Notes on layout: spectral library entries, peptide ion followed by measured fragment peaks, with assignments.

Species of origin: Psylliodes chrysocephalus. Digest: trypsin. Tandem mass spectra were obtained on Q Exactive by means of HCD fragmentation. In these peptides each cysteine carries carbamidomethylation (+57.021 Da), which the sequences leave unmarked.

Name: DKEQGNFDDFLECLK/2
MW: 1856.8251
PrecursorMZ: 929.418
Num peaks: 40
129.10 87 y1-H2O
130.09 22 y1-NH3
147.11 39 y1
209.09 23
226.12 79 b2-H2O
244.13 63 b2
260.20 38 y2
286.14 14
355.16 58 b3-H2O
373.17 79 b3
390.20 14
420.23 100 y3
484.20 19 b4-NH3
501.23 29 b4
549.27 68 y4
558.24 16
655.27 14 b6-NH3
662.36 36 y5
809.42 57 y6
871.90 29 y14++
877.39 15
912.40 16
920.41 37 prec-H2O++
920.91 86 prec-NH3++
924.45 48 y7
934.39 19 b8
1039.48 54 y8
1049.42 30 b9
1186.55 55 y9
1196.48 18 b10
1300.59 26 y10
1309.57 15 b11
1357.61 97 y11
1438.61 21 b12
1468.65 48 y12-NH3
1469.63 27
1485.67 33 y12
1596.71 14 y13-H2O
1598.66 13
1614.71 39 y13
Estimated probability: 0.99

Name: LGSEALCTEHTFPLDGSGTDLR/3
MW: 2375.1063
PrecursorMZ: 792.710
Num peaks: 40
171.11 12 b2
175.12 10 y1
183.15 6
217.08 5 internal SE
237.12 26
251.15 10
258.14 7 b3
265.12 28
279.17 49
288.12 6 internal SEA
288.20 39 y2
345.14 6 internal GSEA
369.18 7 b4-H2O
412.18 13
440.22 5 b5-H2O
458.22 6 b5
515.76 16 y10++
543.28 8
561.28 27
591.27 4 b11-H2O++
705.35 27 y7
820.38 23 y8
894.90 5 y16-NH3++
903.41 18 y16++
933.46 7 y9
951.44 5 y17-NH3++
959.95 14 y17++
995.47 16 y18++
1030.52 41 y10
1041.51 100
1059.99 5 y19++
1103.51 8 y20++
1121.56 50
1132.02 15 y21++
1154.64 7
1155.66 5
1177.58 9 y11
1278.63 8 y12
1335.66 13
1346.60 6 b12
Estimated probability: 0.99

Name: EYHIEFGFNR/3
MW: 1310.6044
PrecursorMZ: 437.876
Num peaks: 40
102.06 10 a1
110.07 11 Imm-H
113.07 18
120.08 100 Imm-F
129.10 17
136.08 14 Imm-Y
143.12 8
147.11 12
157.13 9
161.07 17
175.12 23 y1
177.10 9
189.07 7
197.13 8
199.18 32
201.12 29
215.14 10
218.62 7 y3++
227.18 9
229.12 8
233.17 8
272.13 7 b4++
289.16 26 y2
304.10 9
345.22 7
412.16 30 b3-H2O
429.68 8
430.17 37 b3
436.23 24 y3
458.31 15
493.25 47 y4
497.25 8
518.30 13
525.24 14 b4-H2O
640.32 10 y5
647.35 32
654.29 19 b5-H2O
686.42 21
760.43 7
763.43 7
Estimated probability: 0.99

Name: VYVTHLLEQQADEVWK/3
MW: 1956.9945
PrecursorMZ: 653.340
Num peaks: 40
136.08 100 Imm-Y
147.11 17 y1
159.09 17 Imm-W
235.14 93 a2
239.11 12 internal TH
240.10 10
263.14 48 b2
283.14 13
333.19 45 y2
338.18 22 internal VTH
352.20 12 internal THL
432.26 11 y3
444.28 10
451.27 17 internal VTHL
485.77 8
561.30 14 y4
564.35 10
600.31 9 b5
614.33 10
676.33 22 y5
693.39 11
713.40 16 b6
727.41 8
747.37 45 y6
798.91 8 y13++
821.46 8
825.43 14
826.48 13 b7
839.93 9 y14-NH3++
848.44 18 y14++
856.46 8
858.40 12 y7-NH3
875.43 17 y7
921.46 9 y15-NH3++
929.97 15 y15++
955.53 14 b8
986.46 12 y8-NH3
1132.52 12 y9
1245.61 16 y10
1358.69 8 y11
Estimated probability: 0.99

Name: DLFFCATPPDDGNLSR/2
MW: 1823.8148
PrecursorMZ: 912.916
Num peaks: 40
165.10 2
201.12 8 a2
229.12 17 b2
232.07 3 internal CA
262.15 3 y2
267.15 4 internal FF-CO
288.13 2
295.14 3 internal FF
308.11 8 internal FC
315.11 3 internal CAT-H2O
331.17 6
333.12 5 internal CAT
369.17 2
376.19 29 b3
379.14 4 internal FCA
448.15 2
455.17 3 internal FFC
462.18 3
480.19 4 internal FCAT
485.73 10 y9++
516.24 3
523.25 6 b4
546.30 16 y5
661.33 9 y6
683.28 2 b5
708.30 3
716.32 2 y13-H2O++
754.32 3 b6
776.35 4 y7
837.37 3 b7-H2O
855.37 3 b7
873.40 8 y8
952.45 5 y9-H2O
970.46 100 y9
1027.48 3
1071.51 24 y10
1124.53 2 y11-H2O
1142.54 19 y11
1302.57 16 y12
1449.64 6 y13
Estimated probability: 0.99